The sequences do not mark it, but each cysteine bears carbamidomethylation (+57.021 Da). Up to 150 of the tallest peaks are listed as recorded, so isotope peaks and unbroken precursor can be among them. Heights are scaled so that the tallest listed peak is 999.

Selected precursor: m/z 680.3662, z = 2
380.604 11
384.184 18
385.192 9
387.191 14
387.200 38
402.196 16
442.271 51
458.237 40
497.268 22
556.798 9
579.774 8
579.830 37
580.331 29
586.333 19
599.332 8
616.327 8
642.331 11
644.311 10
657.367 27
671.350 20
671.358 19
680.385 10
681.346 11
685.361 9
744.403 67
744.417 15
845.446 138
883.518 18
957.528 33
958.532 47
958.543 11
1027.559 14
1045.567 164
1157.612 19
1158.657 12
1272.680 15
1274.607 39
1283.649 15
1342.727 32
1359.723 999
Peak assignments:
* 387.200 = y3 +PDR
* 458.237 = y4 +A
* 586.333 = y5 +K
* 657.367 = y6 +A
* 744.403 = y7 +S
* 845.446 = y8 +T
* 958.532 = y9 +L
* 1045.567 = y10 +S
* 1158.657 = y11 +I
* 579.830 = y11 2+
* 1272.680 = y12 +N
* 402.196 = b4
* 616.327 = b6 +LT
* 1027.559 = y10-H2O
* 384.184 = b4-H2O
* 497.268 = b5-H2O
* 685.361 = b7-H2O
* 671.358 = prec-H2O 2+
* 1359.723 = prec
* 580.331 = y11 2+ 13C
Peptide call: SNISLTSAKAPDR, very strong, 99%
Mods: none | Formula: C56H98N18O21 | Monoisotopic mass: 1358.7154 Da | Precursor mass error: +1.8 ppm | Matched intensity: 83% | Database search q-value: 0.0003 | Order taken from the database: P11-R13

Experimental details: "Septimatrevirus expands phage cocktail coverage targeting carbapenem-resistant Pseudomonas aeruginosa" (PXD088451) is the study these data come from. Proteolysis: trypsin. The data come from timsTOF HT.